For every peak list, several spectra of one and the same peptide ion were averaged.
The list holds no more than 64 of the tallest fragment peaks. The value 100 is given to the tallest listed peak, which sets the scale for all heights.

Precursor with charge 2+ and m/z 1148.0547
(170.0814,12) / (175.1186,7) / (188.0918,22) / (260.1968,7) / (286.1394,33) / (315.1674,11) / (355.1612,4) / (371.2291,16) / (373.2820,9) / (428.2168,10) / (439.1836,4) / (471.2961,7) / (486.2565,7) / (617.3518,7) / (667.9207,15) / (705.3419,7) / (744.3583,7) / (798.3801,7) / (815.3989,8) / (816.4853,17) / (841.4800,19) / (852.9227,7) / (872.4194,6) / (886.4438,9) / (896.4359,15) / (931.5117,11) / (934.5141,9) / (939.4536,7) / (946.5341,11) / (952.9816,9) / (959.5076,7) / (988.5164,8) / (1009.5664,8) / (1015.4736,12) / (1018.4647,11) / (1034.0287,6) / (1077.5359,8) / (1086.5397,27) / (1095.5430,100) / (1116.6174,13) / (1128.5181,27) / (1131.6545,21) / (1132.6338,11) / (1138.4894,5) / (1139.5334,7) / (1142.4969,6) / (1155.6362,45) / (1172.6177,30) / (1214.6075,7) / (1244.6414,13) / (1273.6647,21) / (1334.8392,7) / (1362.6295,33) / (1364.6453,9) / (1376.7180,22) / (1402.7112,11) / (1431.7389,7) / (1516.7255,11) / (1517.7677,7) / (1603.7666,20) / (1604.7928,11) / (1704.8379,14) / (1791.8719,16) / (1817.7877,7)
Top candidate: IGDIST(cam)SNEMSTADAKEDLIK
Confidence in the match: very likely, 90%
Also possible: none found
Modified residues: carbamidomethylation on T6
Calculated monoisotopic mass: 2294.0948 Da
Matched intensity: 18%
Protein match: Uncharacterized protein YahO (yahO, P75694)
Location: 40-60
Order taken from the database: I1-D3, I4-S5, T6-A13, A15-K16, E17-D18, I20-K21
Ions assigned: y2 = 260.20, y3 = 373.28, y5 = 617.35, y7 = 816.49, y8 = 931.51, b3 = 286.14, b5 = 486.26, b19^2+ = 1018.46, y11-H2O = 1172.62, y16-H2O^2+ = 896.44, internal DAK = 315.17

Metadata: Source organism: Escherichia coli. The peptide ions were fragmented by HCD.